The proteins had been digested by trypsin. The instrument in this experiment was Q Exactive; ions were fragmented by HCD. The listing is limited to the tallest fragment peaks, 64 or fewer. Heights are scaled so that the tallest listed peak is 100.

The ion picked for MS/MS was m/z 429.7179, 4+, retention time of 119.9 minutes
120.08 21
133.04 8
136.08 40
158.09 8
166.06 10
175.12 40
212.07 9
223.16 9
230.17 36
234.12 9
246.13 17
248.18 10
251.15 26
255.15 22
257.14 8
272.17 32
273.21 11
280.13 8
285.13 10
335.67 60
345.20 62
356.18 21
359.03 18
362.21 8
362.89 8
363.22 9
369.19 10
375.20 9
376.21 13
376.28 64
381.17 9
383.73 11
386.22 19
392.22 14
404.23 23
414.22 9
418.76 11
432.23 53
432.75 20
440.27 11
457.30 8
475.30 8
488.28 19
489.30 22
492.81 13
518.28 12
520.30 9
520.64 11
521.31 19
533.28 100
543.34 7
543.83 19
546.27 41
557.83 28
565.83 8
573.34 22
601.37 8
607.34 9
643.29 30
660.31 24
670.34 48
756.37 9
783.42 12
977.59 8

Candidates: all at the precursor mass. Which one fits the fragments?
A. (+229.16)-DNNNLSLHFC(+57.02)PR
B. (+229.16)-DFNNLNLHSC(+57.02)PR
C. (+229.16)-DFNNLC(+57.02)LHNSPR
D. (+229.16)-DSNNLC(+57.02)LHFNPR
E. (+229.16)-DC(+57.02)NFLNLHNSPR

Selected: D, (+229.16)-DSNNLC(+57.02)LHFNPR. Match counts for b and y ions: 3 for A, 3 for B, 3 for C, 12 for D and 3 for E.

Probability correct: 99%
Peak labels: 175.12 is y_1 +R, 272.17 is y_2 +P, 386.22 is y_3 +N, 533.28 is y_4 +F, 670.34 is y_5 +H, 335.67 is y_5^2+, 783.42 is y_6 +L, 392.22 is y_6^2+, 345.20 is b_1 +(+229.16)-D, 432.23 is b_2 +S, 546.27 is b_3 +N, 660.31 is b_4 +N, 158.09 is y_1-NH3, 255.15 is y_2-NH3, 369.19 is y_3-NH3, 414.22 is b_2-H2O, 643.29 is b_4-NH3, 756.37 is b_5-NH3, 404.23 is a_2, 518.28 is a_3, 223.16 is internal LH-CO, 251.15 is internal LH, 257.14 is internal HF-CO, 285.13 is internal HF, 120.08 is immonium F, 133.04 is immonium C(cam), 230.17 is cleaved tag